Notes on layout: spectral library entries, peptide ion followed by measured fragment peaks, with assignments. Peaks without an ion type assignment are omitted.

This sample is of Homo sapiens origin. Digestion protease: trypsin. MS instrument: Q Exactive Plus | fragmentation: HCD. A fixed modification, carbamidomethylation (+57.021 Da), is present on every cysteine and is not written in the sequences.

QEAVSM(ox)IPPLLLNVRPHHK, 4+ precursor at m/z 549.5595
```text
pic 101.0712 intensité 13 [a1]
pic 110.0714 intensité 50 [immonium H]
pic 129.1022 intensité 81 [y1-H2O]
pic 130.0862 intensité 36 [y1-NH3]
pic 143.1178 intensité 15 [internal AV-CO]
pic 147.1126 intensité 55 [y1]
pic 171.1124 intensité 11 [internal AV]
pic 183.1488 intensité 23 [internal IP-CO]
pic 199.1803 intensité 24 [internal LL-CO]
pic 211.1437 intensité 30 [internal IP]
pic 227.1753 intensité 11 [internal LL]
pic 258.1074 intensité 10 [b2]
pic 266.1619 intensité 11 [y2-H2O]
pic 284.1702 intensité 14 [y2]
pic 308.1956 intensité 10 [internal IPP]
pic 324.2274 intensité 10 [internal PLL]
pic 329.1470 intensité 13 [b3]
pic 410.2029 intensité 11 [b4-H2O]
pic 421.2788 intensité 9 [internal IPPL]
pic 428.2109 intensité 11 [b4]
pic 474.2893 intensité 28 [y12 3+]
pic 497.2329 intensité 20 [b5-H2O]
pic 518.2831 intensité 14 [y4]
pic 557.3361 intensité 13 [y9 2+]
pic 613.8791 intensité 11 [y10 2+]
pic 644.2680 intensité 19 [b6-H2O]
pic 662.2794 intensité 21 [b6]
pic 662.4010 intensité 60 [y11 2+]
pic 702.4277 intensité 12 [y12-NH3 2+]
pic 710.9299 intensité 100 [y12 2+]
pic 887.4948 intensité 18 [y7]
pic 1000.5820 intensité 17 [y8]
pic 1113.6646 intensité 13 [y9]
```
Match confidence: 0.99

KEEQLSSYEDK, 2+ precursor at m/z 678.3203
```text
pic 101.0714 intensité 3 [immonium Q]
pic 101.1077 intensité 8 [a1]
pic 102.0552 intensité 8 [immonium E]
pic 129.1022 intensité 100 [y1-H2O]
pic 130.0862 intensité 22 [y1-NH3]
pic 136.0757 intensité 18 [immonium Y]
pic 147.1127 intensité 30 [y1]
pic 223.1071 intensité 4 [internal SY-CO]
pic 240.0972 intensité 4 [internal EQ-H2O]
pic 240.1339 intensité 22 [b2-H2O]
pic 241.1169 intensité 5 [b2-NH3]
pic 244.1290 intensité 6 [y2-H2O]
pic 245.0764 intensité 3 [internal ED]
pic 245.1124 intensité 4 [y2-NH3]
pic 251.1023 intensité 3 [internal SY]
pic 258.1087 intensité 6 [internal EQ]
pic 258.1447 intensité 10 [b2]
pic 262.1387 intensité 44 [y2]
pic 293.1120 intensité 4 [internal YE]
pic 369.1807 intensité 7 [b3-H2O]
pic 373.1714 intensité 16 [y3-H2O]
pic 387.1493 intensité 4 [internal EEQ]
pic 391.1820 intensité 10 [y3]
pic 408.1417 intensité 5 [internal YED]
pic 498.2183 intensité 6 [b4-NH3]
pic 515.2496 intensité 4 [b4]
pic 554.2440 intensité 13 [y4]
pic 600.3353 intensité 5 [a5]
pic 611.3032 intensité 3 [b5-NH3]
pic 628.3333 intensité 6 [b5]
pic 641.2756 intensité 16 [y5]
pic 669.3124 intensité 4 [precursor-H2O 2+]
pic 669.8090 intensité 13 [precursor-NH3 2+]
pic 715.3629 intensité 4 [b6]
pic 728.3084 intensité 37 [y6]
pic 784.3795 intensité 4 [b7-H2O]
pic 802.3952 intensité 5 [b7]
pic 841.3953 intensité 21 [y7]
pic 951.4391 intensité 4 [y8-H2O]
pic 952.4257 intensité 8 [y8-NH3]
pic 965.4655 intensité 6 [b8]
pic 969.4523 intensité 9 [y8]
pic 1080.4841 intensité 7 [y9-H2O]
pic 1094.5010 intensité 7 [b9]
pic 1098.4950 intensité 25 [y9]
pic 1192.4955 intensité 3 [b10-NH3]
pic 1209.5297 intensité 13 [b10]
pic 1227.5374 intensité 22 [y10]
```
Match confidence: 0.99

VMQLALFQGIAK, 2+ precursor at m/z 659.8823
```text
pic 101.0712 intensité 84 [immonium Q]
pic 104.0530 intensité 28 [immonium M]
pic 120.0807 intensité 90 [immonium F]
pic 129.1022 intensité 60 [y1-H2O]
pic 130.0860 intensité 22 [y1-NH3]
pic 147.1127 intensité 44 [y1]
pic 157.1333 intensité 23 [internal LA-CO]
pic 171.1120 intensité 16 [internal GI]
pic 185.1286 intensité 19 [internal LA]
pic 200.1389 intensité 12 [y2-H2O]
pic 201.1233 intensité 22 [y2-NH3]
pic 203.1209 intensité 99 [a2]
pic 214.1541 intensité 23 [internal QL-CO]
pic 218.1504 intensité 33 [y2]
pic 231.1157 intensité 36 [b2]
pic 242.1500 intensité 27 [internal QL]
pic 260.1054 intensité 42 [internal MQ]
pic 276.1346 intensité 15 [internal FQ]
pic 299.1707 intensité 14 [internal QGI]
pic 313.1865 intensité 17 [internal QLA]
pic 333.1552 intensité 15 [internal FQG]
pic 359.1737 intensité 73 [b3]
pic 388.2544 intensité 50 [y4]
pic 389.2162 intensité 11 [internal LFQ]
pic 446.2387 intensité 12 [internal LFQG]
pic 472.2556 intensité 11 [b4]
pic 499.2874 intensité 22 [y5-NH3]
pic 516.3118 intensité 21 [y5]
pic 663.3817 intensité 67 [y6]
pic 776.4668 intensité 49 [y7]
pic 847.5025 intensité 100 [y8]
pic 960.5845 intensité 65 [y9]
pic 1088.6462 intensité 15 [y10]
```
Match confidence: 0.99